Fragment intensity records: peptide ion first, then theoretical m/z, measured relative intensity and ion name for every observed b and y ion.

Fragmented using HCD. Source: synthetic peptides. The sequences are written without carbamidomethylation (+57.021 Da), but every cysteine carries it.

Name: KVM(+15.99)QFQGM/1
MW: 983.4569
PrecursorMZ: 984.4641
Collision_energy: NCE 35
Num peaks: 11
150.06 381 y1
228.17 307 b2
335.14 999 y3
375.21 639 b3
482.21 922 y4
503.26 747 b4
610.27 367 y5
650.33 928 b5
757.30 157 y6
778.39 587 b6
835.41 936 b7

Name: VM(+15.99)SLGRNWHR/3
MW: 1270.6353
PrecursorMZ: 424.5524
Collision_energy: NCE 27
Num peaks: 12
175.12 96 y1
247.11 43 b2
312.18 11 y2
334.14 8 b3
384.70 3 y5++
413.21 58 y6++
469.76 77 y7++
480.74 3 b8++
513.27 999 y8++
549.27 7 b9++
586.79 525 y9++
612.30 11 y4

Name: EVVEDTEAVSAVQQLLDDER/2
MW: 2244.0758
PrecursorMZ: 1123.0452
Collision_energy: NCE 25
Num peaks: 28
175.12 50 y1
229.12 70 b2
304.16 116 y2
328.19 57 b3
419.19 89 y3
457.23 55 b4
534.22 263 y4
572.26 76 b5
647.30 213 y5
673.30 86 b6
760.38 138 y6
802.35 96 b7
873.38 360 b8
888.44 230 y7
972.45 312 b9
1016.50 418 y8
1058.52 63 y19++
1059.48 112 b10
1115.57 361 y9
1130.52 57 b11
1186.61 310 y10
1229.59 102 b12
1273.64 999 y11
1372.71 332 y12
1443.74 285 y13
1572.79 86 y14
1673.83 83 y15
1788.86 96 y16

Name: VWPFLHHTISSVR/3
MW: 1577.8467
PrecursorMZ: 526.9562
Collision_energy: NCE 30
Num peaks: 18
175.12 47 y1
274.19 4 y2
286.15 139 b2
361.22 5 y3
383.21 26 b3
400.22 41 y7++
448.25 52 y4
459.24 4 b7++
468.75 120 y8++
525.30 87 y9++
561.34 46 y5
598.83 84 y10++
647.36 999 y11++
662.38 109 y6
740.40 27 y12++
799.44 186 y7
936.50 87 y8
1049.59 23 y9

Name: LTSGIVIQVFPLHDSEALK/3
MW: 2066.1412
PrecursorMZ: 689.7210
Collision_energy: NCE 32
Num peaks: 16
147.11 285 y1
215.14 523 b2
260.20 107 y2
359.19 151 b4
400.20 115 y7++
505.27 252 y9++
547.31 139 y5
578.80 156 y10++
662.34 250 y6
748.91 186 y13++
798.44 215 y14++
799.39 121 y7
1009.53 999 y9
1156.60 511 y10
1255.67 297 y11
1383.73 178 y12

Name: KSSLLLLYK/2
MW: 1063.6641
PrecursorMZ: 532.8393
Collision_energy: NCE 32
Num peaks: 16
147.11 554 y1
216.13 108 b2
303.17 22 b3
310.18 657 y2
321.71 9 b6++
416.25 32 b4
423.26 313 y3
529.33 118 b5
536.34 241 y4
642.42 245 b6
649.43 167 y5
755.50 291 b7
762.51 97 y6
849.54 425 y7
918.57 175 b8
936.58 999 y8

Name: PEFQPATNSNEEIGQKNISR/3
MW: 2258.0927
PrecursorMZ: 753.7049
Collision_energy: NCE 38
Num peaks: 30
175.12 135 y1
227.10 999 b2
262.15 149 y2
374.17 324 b3
375.24 61 y3
401.73 56 y7++
458.27 40 y8++
489.28 246 y4
502.23 213 b4
587.31 27 y10++
617.37 199 y5
644.34 22 y11++
670.32 46 b6
687.85 60 y12++
744.87 49 y13++
745.43 80 y6
771.37 23 b7
795.40 104 y14++
802.45 679 y7
830.92 51 y15++
879.44 280 y16++
915.54 293 y8
1044.58 226 y9
1173.62 115 y10
1287.67 113 y11
1374.70 132 y12
1488.74 65 y13
1589.79 40 y14
1660.82 29 y15
1757.88 30 y16

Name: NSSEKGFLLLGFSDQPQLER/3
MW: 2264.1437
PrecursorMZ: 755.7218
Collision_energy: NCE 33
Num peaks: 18
175.12 226 y1
202.08 60 b2
304.16 103 y2
321.68 116 y5++
417.25 109 y3
432.22 49 b8++
488.76 58 b9++
642.36 999 y5
750.34 146 b7
770.42 367 y6
863.43 428 b8
885.44 332 y7
972.47 480 y8
976.51 330 b9
1119.54 146 y9
1146.62 127 b11
1176.56 484 y10
1289.65 118 y11

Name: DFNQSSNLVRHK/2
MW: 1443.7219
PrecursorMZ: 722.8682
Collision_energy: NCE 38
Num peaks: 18
147.11 135 y1
263.10 422 b2
284.17 238 y2
377.15 202 b3
440.27 288 y3
470.77 49 y8++
505.20 71 b4
534.80 48 y9++
539.34 259 y4
591.82 53 y10++
652.43 173 y5
665.35 47 y11++
766.47 221 y6
853.50 491 y7
940.53 999 y8
1068.59 363 y9
1161.56 126 b10
1182.63 241 y10

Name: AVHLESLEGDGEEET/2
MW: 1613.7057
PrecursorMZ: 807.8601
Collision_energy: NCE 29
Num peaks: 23
120.07 419 y1
171.11 16 b2
249.11 221 y2
308.17 679 b3
378.15 123 y3
421.26 433 b4
440.23 79 b8++
468.74 18 b9++
526.26 107 b10++
550.30 713 b5
554.77 153 b11++
637.33 515 b6
683.81 103 b13++
736.26 78 y7
750.41 428 b7
865.31 35 y8
879.46 999 b8
936.48 243 b9
1051.51 600 b10
1108.53 500 b11
1237.57 733 b12
1366.61 465 b13
1495.65 41 b14

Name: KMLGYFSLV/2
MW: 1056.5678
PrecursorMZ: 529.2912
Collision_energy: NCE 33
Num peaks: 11
118.09 926 y1
231.17 431 y2
260.14 57 b2
318.20 38 y3
373.23 188 b3
414.21 52 b7++
430.25 88 b4
593.31 644 b5
740.38 416 b6
827.41 999 b7
940.50 376 b8

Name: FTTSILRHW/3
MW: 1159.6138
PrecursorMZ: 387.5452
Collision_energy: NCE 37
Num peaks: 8
205.10 306 y1
342.16 346 y2
406.23 105 y6++
498.26 261 y3
611.34 822 y4
724.43 502 y5
811.46 999 y6
912.51 96 y7

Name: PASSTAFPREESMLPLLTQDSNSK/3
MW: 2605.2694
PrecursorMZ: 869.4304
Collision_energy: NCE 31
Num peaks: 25
147.11 140 y1
169.10 565 b2
234.14 193 y2
256.13 348 b3
343.16 66 b4
348.19 121 y3
435.22 300 y4
515.25 79 b6
550.25 219 y5
551.79 392 y10++
630.80 207 b12++
678.31 278 y6
696.32 101 b13++
779.35 669 y7
801.39 117 b15++
892.44 514 y8
964.99 92 b18++
972.99 118 y17++
1005.52 291 y9
1046.52 132 y18++
1086.54 110 b20++
1102.57 999 y10
1219.60 222 y22++
1391.63 219 b13
1504.71 263 b14

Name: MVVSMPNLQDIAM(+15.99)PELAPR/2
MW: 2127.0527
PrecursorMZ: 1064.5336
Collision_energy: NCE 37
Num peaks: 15
175.12 358 y1
231.12 999 b2
272.17 400 y2
330.18 174 b3
343.21 223 y3
417.22 302 b4
456.29 297 y4
682.39 854 y6
829.42 112 y7
900.46 360 y8
1013.54 192 y9
1128.57 159 y10
1228.61 248 b11
1256.63 171 y11
1580.81 235 y14